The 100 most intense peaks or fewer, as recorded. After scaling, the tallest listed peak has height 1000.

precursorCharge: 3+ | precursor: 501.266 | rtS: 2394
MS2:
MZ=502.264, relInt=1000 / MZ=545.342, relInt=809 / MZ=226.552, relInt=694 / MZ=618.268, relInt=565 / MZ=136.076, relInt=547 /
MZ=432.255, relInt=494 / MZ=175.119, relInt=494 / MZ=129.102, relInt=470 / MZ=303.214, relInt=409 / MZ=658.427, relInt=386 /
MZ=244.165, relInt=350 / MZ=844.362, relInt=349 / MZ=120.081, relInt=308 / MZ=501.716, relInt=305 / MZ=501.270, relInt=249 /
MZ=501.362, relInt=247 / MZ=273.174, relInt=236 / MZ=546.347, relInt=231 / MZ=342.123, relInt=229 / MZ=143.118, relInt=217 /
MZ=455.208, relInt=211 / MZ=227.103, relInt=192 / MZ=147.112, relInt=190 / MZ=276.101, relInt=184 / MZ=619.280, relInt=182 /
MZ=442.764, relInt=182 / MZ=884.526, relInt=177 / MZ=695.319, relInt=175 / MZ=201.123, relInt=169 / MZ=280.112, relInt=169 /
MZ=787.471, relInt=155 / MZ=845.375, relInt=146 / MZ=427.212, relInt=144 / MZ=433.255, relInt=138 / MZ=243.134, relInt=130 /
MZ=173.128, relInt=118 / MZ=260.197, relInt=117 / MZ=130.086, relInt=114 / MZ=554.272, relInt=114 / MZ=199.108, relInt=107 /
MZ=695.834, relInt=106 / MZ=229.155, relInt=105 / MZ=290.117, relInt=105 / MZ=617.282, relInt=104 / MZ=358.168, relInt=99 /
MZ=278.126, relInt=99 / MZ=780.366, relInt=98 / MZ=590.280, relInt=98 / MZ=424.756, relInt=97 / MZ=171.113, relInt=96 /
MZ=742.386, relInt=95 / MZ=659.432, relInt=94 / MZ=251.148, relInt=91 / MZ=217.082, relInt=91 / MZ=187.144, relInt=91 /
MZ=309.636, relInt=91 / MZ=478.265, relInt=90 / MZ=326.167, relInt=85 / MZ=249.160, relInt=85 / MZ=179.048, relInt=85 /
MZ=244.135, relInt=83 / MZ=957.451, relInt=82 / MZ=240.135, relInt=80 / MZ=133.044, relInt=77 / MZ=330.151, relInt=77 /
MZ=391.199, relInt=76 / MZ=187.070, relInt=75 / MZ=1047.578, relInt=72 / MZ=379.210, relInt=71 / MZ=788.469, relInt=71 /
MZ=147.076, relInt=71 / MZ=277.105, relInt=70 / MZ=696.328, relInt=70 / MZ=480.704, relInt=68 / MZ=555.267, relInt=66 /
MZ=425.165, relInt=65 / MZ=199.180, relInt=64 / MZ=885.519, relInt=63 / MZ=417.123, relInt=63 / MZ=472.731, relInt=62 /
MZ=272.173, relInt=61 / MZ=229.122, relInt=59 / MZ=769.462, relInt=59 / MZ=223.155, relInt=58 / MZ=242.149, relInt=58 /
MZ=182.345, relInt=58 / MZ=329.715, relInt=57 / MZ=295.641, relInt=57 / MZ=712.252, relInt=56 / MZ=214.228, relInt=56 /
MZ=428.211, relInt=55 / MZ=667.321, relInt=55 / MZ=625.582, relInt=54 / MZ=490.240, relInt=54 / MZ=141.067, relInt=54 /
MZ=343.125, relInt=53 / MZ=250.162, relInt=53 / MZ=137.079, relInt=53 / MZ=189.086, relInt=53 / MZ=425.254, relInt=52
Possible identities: {"M[+15.9949]GHIYPEILEKR": "almost certain, 99%"}
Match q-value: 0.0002; Protein match: Alanine--tRNA ligase (alaS, A0AAE5XBR6); Neutral mass: 1500.776 Da; Order not fixed by the main ion series: M1-H3
Labelled peaks: 175.119 (y1), 303.214 (y2), 432.255 (y3), 545.342 (y4), 273.174 (y4^2), 658.427 (y5), 329.715 (y5^2), 787.471 (y6), 884.526 (y7), 442.764 (y7^2), 1047.578 (y8), 342.123 (b3), 455.208 (b4), 618.268 (b5), 309.636 (b5^2), 358.168 (b6^2), 844.362 (b7), 957.451 (b8), 769.462 (y6-H2O), 141.067 (b2-CH4SO), 278.126 (b3-CH4SO), 554.272 (b5-CH4SO), 780.366 (b7-CH4SO), 427.212 (a4), 590.280 (a5), 199.108 (PE-CO internal), 223.155 (HI-CO internal), 227.103 (PE internal), 243.134 (EI internal), 251.148 (HI internal), 136.076 (immonium Y), 137.079 (immonium Y M+1), 343.125 (b3 M+1), 428.211 (a4 M+1), 433.255 (y3 M+1), 546.347 (y4 M+1), 659.432 (y5 M+1), 788.469 (y6 M+1)

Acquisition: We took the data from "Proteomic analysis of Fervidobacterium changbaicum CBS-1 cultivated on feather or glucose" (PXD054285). The origin of the sample is Fervidobacterium changbaicum. Recorded for this sample: strain: CBS-1; genome: CP026721. The sample was digested using trypsin. The instrument was Orbitrap Exploris 480.